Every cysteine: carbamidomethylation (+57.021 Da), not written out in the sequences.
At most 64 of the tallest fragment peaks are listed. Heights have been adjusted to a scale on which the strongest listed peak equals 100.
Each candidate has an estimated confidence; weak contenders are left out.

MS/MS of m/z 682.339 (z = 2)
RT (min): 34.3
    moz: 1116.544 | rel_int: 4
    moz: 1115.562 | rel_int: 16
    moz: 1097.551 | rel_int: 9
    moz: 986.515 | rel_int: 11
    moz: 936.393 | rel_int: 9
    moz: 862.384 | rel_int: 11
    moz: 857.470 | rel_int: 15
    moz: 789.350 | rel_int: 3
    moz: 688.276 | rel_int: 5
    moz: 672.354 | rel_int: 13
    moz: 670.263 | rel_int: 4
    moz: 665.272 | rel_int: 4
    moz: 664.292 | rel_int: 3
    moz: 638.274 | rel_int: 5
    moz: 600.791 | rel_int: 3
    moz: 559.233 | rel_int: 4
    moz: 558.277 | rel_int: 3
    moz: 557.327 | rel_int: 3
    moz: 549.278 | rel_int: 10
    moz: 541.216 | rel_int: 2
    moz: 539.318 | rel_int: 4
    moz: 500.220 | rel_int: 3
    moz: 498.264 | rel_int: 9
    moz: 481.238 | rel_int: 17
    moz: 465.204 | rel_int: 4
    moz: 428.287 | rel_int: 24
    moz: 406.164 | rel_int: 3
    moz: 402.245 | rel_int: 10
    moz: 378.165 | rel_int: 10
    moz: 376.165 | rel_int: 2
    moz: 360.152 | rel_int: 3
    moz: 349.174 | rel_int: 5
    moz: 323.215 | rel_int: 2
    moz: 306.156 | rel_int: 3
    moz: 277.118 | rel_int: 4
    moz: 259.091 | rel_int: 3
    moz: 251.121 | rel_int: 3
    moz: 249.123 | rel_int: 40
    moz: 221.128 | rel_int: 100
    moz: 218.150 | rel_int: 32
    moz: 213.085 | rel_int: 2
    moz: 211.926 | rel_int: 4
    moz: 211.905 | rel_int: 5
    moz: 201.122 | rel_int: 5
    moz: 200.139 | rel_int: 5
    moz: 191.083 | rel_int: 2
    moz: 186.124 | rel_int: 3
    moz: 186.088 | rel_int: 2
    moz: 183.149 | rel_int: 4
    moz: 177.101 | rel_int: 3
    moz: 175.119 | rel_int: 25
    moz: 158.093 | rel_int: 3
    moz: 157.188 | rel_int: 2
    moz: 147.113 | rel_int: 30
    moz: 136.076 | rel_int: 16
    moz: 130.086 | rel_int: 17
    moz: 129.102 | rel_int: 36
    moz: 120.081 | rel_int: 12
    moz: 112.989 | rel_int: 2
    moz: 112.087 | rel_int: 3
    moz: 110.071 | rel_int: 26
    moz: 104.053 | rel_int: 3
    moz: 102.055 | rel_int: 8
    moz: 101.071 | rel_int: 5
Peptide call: TFEEGKDEPIAK
Reliability: 99%
PTMs: none; Elemental formula: C60H94N14O22; Calculated monoisotopic mass: 1362.6667 Da; Cleavages seen: 8 of 11; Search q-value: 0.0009
Fragment assignments: y1 (147.113); y2 (218.150); y4 (428.287); y5 (557.327); y6 (672.354); y8 (857.470); y9 (986.515); y10 (1115.562); y10++ (558.277); b2 (249.123); b3 (378.165); b8 (936.393); y1-H2O (129.102); y1-NH3 (130.086); y2-H2O (200.139); y2-NH3 (201.122); y5-H2O (539.318); y10-H2O (1097.551); y10-H2O++ (549.278); b3-H2O (360.152); a2 (221.128); GK internal (186.124); EE internal (259.091); FE internal (277.118); Imm-E (102.055); Imm-F (120.081)

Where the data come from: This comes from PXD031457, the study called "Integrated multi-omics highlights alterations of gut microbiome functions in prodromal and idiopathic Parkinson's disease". Protease: trypsin. The spectra were recorded on Q Exactive HF.